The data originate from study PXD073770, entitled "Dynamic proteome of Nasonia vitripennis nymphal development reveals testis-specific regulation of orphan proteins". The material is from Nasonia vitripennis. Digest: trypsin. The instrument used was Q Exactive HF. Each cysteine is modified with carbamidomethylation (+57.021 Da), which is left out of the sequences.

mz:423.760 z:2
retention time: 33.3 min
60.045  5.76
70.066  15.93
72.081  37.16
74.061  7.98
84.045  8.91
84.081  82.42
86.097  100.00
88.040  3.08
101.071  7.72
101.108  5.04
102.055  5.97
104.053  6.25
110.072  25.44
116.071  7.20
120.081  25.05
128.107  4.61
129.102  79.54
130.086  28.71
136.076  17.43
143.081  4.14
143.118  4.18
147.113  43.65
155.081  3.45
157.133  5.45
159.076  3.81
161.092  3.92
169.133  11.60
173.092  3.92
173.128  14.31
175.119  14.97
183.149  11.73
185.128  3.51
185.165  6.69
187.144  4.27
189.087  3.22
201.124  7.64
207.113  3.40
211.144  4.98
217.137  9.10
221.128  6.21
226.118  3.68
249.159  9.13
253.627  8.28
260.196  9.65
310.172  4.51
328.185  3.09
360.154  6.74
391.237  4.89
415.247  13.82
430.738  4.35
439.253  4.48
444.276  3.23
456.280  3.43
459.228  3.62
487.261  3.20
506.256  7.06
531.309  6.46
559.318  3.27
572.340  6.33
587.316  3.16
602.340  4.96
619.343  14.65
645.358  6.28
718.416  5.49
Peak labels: y1 147.113; y2 260.196; y3 391.237; y4 506.256; y5 619.343; y5++ 310.172; y6 718.416; b4 456.280; b5 587.316; y1-H2O 129.102; y1-NH3 130.086; b2-NH3 211.144; b4-NH3 439.253; a1 101.108; prec-NH3++ 415.247; int. VLD 328.185; int. VLDM 459.228; imm. V 72.081; imm. K-NH3 84.081; imm. L/I 86.097; imm. D 88.040; imm. M 104.053
Interpretation: KVLDMIK [98%]
Modified residues: none
Calculated monoisotopic mass: 845.5045 Da
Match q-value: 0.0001